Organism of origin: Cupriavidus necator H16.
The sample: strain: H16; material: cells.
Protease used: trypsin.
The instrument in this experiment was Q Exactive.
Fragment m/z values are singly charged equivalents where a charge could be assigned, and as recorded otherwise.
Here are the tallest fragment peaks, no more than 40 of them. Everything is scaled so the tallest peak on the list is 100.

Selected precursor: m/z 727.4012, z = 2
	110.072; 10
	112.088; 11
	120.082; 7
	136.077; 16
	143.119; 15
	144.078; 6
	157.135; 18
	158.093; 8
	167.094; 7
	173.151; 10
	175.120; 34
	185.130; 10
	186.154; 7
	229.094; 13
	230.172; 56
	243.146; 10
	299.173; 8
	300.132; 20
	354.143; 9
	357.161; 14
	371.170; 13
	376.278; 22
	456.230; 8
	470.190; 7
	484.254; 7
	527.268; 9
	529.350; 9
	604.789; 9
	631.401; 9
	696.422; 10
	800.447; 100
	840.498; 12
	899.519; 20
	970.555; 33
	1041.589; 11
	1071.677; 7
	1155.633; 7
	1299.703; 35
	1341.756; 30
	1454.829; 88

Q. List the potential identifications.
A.
  AINNAAVPMGAVAVR (0.99)

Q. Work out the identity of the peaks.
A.
m/z 800.447: y8
m/z 175.120: y1
m/z 970.555: y10
m/z 300.132: internal NNA
m/z 899.519: y9
m/z 157.135: a2
m/z 357.161: internal PMGA
m/z 371.170: internal NNAA
m/z 112.088: Imm-R-NH3
m/z 1041.589: y11
m/z 185.130: b2
m/z 527.268: internal PMGAVA
m/z 158.093: y1-NH3
m/z 299.173: b3
m/z 456.230: internal PMGAV
m/z 484.254: b5
m/z 1155.633: y12

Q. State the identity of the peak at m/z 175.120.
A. Peak at m/z 175.120, assigned y1: the last residue (R), charge 1+.

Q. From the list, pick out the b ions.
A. b2, b3 and b5.

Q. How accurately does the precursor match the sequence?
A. Compared with the calculated m/z (727.4008), the error amounts to +0.5 ppm.